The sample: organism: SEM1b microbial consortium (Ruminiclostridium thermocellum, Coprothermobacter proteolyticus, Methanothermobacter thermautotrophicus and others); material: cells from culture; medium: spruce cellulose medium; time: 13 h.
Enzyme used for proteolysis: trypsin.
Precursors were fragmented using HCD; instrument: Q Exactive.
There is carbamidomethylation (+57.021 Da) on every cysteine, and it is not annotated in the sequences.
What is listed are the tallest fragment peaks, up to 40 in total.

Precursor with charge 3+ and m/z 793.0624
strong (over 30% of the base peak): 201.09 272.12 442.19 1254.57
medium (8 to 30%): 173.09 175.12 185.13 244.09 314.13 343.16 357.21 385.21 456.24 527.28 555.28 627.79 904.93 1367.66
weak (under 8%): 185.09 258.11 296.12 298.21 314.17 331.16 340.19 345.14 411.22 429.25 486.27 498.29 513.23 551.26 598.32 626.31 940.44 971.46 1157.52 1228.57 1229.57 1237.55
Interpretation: AEAILAPSEQIPGEEYKFNDR - 0.99
Modifications: none
Calculated monoisotopic mass: 2376.1598 Da
Precursor error: +2.4 ppm
Explained intensity: 82%
Bonds covered: 11 of 20
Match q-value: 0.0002
Organism: Acetivibrio thermocellus
Neutral mass: 2376.165 Da
Residues whose order the peaks leave open: A1-E2, P7-Q10, G13-E14, E15-K17, F18-D20
Ions assigned: {"y10": 1254.57, "b3": 272.12, "b2": 201.09, "int(PSEQ)": 442.19, "b4": 385.21, "int(PSEQI)": 555.28, "y15²⁺": 904.93, "a4": 357.21, "a2": 173.09, "y10²⁺": 627.79, "int(AI)": 185.13, "int(PSE)": 314.13, "y11": 1367.66, "y1": 175.12, "int(PSE-H2O)": 296.12, "int(AIL)": 298.21, "y16²⁺": 940.44, "int(SEQ)": 345.14, "int(EAI)": 314.17, "y4": 551.26, "int(PS)": 185.09, "y10-NH3": 1237.55, "y9": 1157.52, "b5": 498.29, "int(EQ)": 258.11, "y7": 971.46}
Likely also present: GDAIGEVM[+15.9949]FYGPGAGK (2+), giving b3 244.09, y5 429.25, y6 486.27, y12 1228.57